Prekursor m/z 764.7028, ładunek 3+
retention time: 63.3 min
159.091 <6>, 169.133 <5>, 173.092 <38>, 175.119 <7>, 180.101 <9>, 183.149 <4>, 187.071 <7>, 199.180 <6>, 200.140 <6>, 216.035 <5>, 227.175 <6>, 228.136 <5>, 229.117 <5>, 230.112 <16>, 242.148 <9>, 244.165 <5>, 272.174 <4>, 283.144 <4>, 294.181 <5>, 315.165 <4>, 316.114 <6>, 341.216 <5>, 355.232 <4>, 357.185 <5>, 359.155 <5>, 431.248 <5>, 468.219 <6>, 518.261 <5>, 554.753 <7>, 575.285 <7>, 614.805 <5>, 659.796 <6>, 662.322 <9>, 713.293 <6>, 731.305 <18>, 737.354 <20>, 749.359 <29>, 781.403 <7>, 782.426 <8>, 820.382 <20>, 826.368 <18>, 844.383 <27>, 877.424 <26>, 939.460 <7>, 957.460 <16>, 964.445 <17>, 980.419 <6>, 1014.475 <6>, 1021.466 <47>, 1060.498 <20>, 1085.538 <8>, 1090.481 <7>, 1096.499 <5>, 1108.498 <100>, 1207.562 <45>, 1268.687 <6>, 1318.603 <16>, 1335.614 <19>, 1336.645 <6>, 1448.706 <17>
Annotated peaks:
* 294.181 = y2
* 431.248 = y3
* 575.285 = y5
* 662.322 = y6
* 749.359 = y7
* 820.382 = y8
* 877.424 = y9
* 964.445 = y10
* 1021.466 = y11
* 1108.498 = y12
* 554.753 = y12²⁺
* 1207.562 = y13
* 1335.614 = y14
* 1448.706 = y15
* 781.403 = y16²⁺
* 1060.498 = y21²⁺
* 173.092 = b2
* 230.112 = b3
* 359.155 = b4
* 731.305 = b7
* 844.383 = b8
* 957.460 = b9
* 1085.538 = b10
* 1090.481 = y12-H2O
* 1318.603 = y14-NH3
* 659.796 = y14-NH3²⁺
* 713.293 = b7-H2O
* 826.368 = b8-H2O
* 939.460 = b9-H2O
* 187.071 = int(GE)
* 199.180 = int(LL-CO)
* 227.175 = int(LL)
* 242.148 = int(LQ)
* 315.165 = int(QVS)
* 316.114 = int(GEE)
* 341.216 = int(LQV)
* 355.232 = int(LLQ)
* 159.091 = W immonium
Suggested sequence: TAGEEGWLLQVSGSGASSGSHFK (0.99)
Modifications: none | Molecular formula: C99H150N28O35 | Intensity explained: 82% | Cleavages seen: 17 of 22 | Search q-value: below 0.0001 | Taxon: Nasonia vitripennis | Residues the ladder does not order: T1-A2, E5-W7, G19-S20, F22-K23

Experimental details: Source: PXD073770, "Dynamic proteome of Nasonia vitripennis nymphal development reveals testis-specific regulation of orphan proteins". Biological source: Nasonia vitripennis. Digestion was done with trypsin. Data acquired on Q Exactive HF.